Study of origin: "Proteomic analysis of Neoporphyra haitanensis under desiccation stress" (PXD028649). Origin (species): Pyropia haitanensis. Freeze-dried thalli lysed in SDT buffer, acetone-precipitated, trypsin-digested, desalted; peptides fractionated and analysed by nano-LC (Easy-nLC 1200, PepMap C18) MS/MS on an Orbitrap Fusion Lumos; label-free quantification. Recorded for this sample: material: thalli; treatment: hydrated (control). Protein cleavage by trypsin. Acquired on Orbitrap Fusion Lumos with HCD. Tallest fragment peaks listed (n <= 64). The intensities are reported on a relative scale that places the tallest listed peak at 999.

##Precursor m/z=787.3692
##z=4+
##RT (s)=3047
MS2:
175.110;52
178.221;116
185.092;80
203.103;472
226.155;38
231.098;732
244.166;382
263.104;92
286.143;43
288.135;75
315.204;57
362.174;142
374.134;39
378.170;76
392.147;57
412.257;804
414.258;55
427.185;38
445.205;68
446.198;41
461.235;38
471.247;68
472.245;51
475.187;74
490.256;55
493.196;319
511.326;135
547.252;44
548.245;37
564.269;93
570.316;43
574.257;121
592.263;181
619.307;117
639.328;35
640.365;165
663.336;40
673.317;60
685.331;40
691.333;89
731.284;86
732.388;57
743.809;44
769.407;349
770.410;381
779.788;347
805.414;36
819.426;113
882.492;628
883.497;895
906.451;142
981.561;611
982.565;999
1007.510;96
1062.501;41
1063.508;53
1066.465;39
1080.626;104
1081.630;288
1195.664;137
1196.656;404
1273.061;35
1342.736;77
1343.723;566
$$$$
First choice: TTTWIWNLHADAHDFDSQTSSLEEVSR
ID confidence: 0.90
Elemental formula: C137H200N38O48; Theoretical neutral mass: 3145.4377 Da; Precursor error: +3.2 ppm; Cleavages seen: 7 of 26; Neutral mass: 3145.448 Da
Identified fragments:
490.256  y4
619.307  y5 +E
732.388  y6 +L
819.426  y7 +S
906.451  y8 +S
1007.510  y9 +T
203.103  b2 +TT
472.245  y4-H2O
185.092  b2-H2O
286.143  b3-H2O
175.110  a2